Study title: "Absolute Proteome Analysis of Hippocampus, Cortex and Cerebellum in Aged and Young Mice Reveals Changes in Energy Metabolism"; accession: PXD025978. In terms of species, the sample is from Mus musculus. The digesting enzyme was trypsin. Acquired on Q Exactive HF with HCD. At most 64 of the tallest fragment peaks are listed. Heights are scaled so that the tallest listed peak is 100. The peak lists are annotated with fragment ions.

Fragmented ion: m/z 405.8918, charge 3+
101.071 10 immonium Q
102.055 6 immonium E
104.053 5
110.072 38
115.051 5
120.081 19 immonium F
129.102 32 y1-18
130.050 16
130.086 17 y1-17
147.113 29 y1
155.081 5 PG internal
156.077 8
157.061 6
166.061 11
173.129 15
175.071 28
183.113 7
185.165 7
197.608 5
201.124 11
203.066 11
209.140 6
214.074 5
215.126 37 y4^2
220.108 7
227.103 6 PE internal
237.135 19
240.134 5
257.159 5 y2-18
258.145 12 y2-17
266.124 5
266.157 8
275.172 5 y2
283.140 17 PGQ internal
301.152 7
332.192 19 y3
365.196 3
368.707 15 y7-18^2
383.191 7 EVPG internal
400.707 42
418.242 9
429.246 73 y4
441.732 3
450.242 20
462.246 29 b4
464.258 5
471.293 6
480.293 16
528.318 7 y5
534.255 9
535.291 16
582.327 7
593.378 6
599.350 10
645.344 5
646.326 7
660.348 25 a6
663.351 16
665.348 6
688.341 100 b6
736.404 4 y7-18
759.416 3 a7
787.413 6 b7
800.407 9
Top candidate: ARFSPEVPGQK 90%
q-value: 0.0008; From protein: Microtubule-associated protein 1B (Map1b, P14873); Residues: 88-98; Organism: Mus musculus; Order not fixed by the main ion series: A1-S4, P5-E6